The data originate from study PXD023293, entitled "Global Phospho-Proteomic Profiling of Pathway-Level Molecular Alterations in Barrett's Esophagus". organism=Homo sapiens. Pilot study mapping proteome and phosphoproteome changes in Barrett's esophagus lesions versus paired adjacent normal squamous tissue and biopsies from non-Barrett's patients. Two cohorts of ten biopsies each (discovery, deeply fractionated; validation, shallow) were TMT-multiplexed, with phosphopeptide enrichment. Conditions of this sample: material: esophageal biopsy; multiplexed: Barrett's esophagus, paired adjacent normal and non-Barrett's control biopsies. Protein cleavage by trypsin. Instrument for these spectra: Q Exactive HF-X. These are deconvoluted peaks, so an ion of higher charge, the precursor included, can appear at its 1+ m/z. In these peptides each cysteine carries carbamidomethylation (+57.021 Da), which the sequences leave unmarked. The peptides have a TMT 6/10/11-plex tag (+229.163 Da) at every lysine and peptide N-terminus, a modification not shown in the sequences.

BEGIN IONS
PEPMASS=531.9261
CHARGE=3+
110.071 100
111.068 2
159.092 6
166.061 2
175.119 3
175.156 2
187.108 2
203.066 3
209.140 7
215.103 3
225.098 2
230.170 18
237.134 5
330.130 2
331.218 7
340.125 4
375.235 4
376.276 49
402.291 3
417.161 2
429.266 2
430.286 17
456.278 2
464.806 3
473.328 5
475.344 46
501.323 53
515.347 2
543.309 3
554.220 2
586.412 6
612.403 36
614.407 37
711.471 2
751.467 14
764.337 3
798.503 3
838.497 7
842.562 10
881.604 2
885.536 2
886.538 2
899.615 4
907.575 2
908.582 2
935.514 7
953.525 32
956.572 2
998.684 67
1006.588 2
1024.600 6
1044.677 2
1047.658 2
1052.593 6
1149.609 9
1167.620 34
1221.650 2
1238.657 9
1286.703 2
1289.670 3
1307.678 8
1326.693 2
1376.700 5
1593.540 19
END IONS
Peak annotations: no assignments
Possible identities: no confident match